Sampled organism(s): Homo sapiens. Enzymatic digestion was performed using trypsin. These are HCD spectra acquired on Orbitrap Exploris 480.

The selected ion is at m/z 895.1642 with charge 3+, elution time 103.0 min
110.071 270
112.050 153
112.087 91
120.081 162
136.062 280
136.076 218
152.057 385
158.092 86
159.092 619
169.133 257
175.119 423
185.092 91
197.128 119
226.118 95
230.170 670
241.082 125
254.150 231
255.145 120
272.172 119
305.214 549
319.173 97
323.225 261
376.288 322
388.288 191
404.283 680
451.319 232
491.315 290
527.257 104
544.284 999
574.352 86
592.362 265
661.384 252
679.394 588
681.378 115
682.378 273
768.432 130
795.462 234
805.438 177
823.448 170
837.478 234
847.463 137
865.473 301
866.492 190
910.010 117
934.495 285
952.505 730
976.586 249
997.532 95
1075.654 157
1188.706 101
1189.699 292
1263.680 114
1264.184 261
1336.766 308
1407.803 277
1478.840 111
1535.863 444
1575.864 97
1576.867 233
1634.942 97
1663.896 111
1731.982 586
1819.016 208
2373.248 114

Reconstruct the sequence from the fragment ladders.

The neutral mass is 2682.471 Da for the 3+ precursor at m/z 895.1642.

In the y series, reading runs from the C-terminus and begins at water plus a proton (19.018):
y1 175.119: +156.101 = R
y3 319.173: +144.054 = a gap, perhaps G + S
y5 544.284: +225.111 = a gap, perhaps P + Q
y6 976.586: +432.302 = K(+304.21)
y7 1075.654: +99.068 = V
y8 1189.699: +114.045 = N
y9 1336.766: +147.067 = F
y10 1407.803: +71.037 = A
y11 1478.840: +71.037 = A
y12 1535.863: +57.023 = G
y13 1634.942: +99.079 = V
y14 1731.982: +97.040 = P
y15 1819.016: +87.034 = S
Gap between the last y ion and the whole peptide (MH+): 864.46 = an unresolved gap

We read the b series from the N-terminus, starting from a proton (1.007):
b1 404.283: +403.276 = V with the terminal +304.21
b2 491.315: +87.032 = S
b3 592.362: +101.047 = T
b4 679.394: +87.032 = S
b5 865.473: +186.079 = W
b6 952.505: +87.032 = S

What the steps support is (tmtpro)-VSTSWSPVGAAFNVK(tmtpro)(225.111 Da)(144.054 Da)R; they leave the rest open.

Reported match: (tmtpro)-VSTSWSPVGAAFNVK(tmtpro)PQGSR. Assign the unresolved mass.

- PQ: calculated 225.111, observed 225.111
- GS: calculated 144.053, observed 144.054
The peptide's calculated mass is 2682.474 Da.

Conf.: 99%
What each peak is:
m/z 544.28: y5
m/z 952.51: b6
m/z 404.28: b1
m/z 159.09: W immonium
m/z 679.39: b4
m/z 1731.98: y14
m/z 305.21: intact tag
m/z 1535.86: y12
m/z 175.12: y1
m/z 376.29: a1
m/z 1336.77: y9
m/z 865.47: b5
m/z 1189.70: y8
m/z 491.32: b2
m/z 934.50: b6-H2O
m/z 1407.80: y10
m/z 592.36: b3
m/z 169.13: int(PV-CO)
m/z 661.38: b4-H2O
m/z 976.59: y6
m/z 837.48: a5
m/z 254.15: int(PVG)
m/z 1819.02: y15
m/z 866.49: y14^2+
m/z 120.08: F immonium
m/z 1075.65: y7
m/z 847.46: b5-H2O
m/z 768.43: y12^2+
m/z 197.13: int(PV)
m/z 910.01: y15^2+
m/z 1478.84: y11
m/z 527.26: y5-NH3
m/z 1634.94: y13
m/z 319.17: y3
m/z 226.12: int(PQ)
m/z 185.09: int(SP)
m/z 112.09: R-NH3 immonium
m/z 158.09: y1-NH3
m/z 574.35: b3-H2O